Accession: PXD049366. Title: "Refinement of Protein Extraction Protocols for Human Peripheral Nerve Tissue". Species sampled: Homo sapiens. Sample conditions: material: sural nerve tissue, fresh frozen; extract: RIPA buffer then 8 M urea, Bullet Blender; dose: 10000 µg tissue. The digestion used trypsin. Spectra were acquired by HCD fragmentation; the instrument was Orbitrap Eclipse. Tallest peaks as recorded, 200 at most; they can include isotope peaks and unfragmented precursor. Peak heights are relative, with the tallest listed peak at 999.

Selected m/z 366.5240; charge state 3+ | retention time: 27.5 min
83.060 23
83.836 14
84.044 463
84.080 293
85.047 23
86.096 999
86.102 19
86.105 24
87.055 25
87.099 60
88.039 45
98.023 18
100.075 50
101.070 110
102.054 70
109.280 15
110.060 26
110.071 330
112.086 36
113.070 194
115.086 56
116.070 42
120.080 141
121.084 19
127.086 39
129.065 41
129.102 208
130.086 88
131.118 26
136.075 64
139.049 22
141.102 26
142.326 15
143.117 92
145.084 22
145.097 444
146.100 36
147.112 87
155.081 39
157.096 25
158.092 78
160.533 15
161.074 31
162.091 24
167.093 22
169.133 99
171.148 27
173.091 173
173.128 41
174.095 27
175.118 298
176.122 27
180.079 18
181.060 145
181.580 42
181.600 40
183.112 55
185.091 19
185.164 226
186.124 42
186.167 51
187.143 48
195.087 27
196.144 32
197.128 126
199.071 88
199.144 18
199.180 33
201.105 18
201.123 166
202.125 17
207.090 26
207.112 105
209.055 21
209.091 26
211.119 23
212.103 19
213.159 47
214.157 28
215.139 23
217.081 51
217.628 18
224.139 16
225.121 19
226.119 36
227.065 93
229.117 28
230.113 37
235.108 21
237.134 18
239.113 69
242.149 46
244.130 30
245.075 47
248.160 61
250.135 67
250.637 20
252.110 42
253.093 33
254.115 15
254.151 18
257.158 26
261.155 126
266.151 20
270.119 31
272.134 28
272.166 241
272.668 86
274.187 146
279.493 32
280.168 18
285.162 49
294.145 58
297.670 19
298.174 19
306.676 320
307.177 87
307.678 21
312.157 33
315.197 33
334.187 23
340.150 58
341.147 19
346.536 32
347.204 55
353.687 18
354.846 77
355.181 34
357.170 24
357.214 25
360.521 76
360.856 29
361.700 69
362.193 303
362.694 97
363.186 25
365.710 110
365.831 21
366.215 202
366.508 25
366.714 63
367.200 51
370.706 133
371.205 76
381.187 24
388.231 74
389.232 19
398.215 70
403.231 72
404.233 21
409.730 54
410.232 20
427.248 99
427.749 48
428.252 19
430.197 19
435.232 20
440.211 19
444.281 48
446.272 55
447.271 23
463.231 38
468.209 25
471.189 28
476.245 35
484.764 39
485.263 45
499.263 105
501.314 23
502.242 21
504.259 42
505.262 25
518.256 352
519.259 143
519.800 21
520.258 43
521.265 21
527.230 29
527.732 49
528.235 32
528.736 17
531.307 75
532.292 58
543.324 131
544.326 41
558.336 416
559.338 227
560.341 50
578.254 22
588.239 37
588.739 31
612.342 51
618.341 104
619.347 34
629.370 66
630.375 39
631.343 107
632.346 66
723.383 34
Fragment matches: 147.112 = y1, 261.155 = y2, 398.215 = y3, 499.263 = y4, 250.135 = y4^2, 612.342 = y5, 306.676 = y5^2, 370.706 = y6^2, 427.248 = y7^2, 484.764 = y8^2, 245.075 = b2, 129.102 = y1-18, 130.086 = y1-17, 244.130 = y2-17, 381.187 = y3-17, 297.670 = y5-18^2, 723.383 = y6-17, 361.700 = y6-18^2, 362.193 = y6-17^2, 476.245 = y8-17^2, 227.065 = b2-18, 340.150 = b3-18, 468.209 = b4-18, 102.054 = a1, 217.081 = a2, 360.521 = precursor-18^3, 84.044 = imm E-18, 84.080 = imm K-17, 86.096 = imm L/I, 87.055 = imm N, 88.039 = imm D, 101.070 = imm Q, 110.071 = imm H, 85.047 = imm E-18 M+1, 250.637 = y4^2 M+1, 307.177 = y5^2 M+1, 307.678 = y5^2 M+2, 360.856 = precursor-18^3 M+1, 362.694 = y6-17^2 M+1, 371.205 = y6^2 M+1, 427.749 = y7^2 M+1, 428.252 = y7^2 M+2, 485.263 = y8^2 M+1
Candidate: EDLQLTHNK (99%)
Modifications: none
Chemical formula: C46H76N14O17
Calculated monoisotopic mass: 1096.5513 Da
Intensity explained: 36%
Cleavages seen: 8 of 8
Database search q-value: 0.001
Protein: Lumican (LUM, P51884)
Position in protein: 140-148
Residues whose order the peaks leave open: none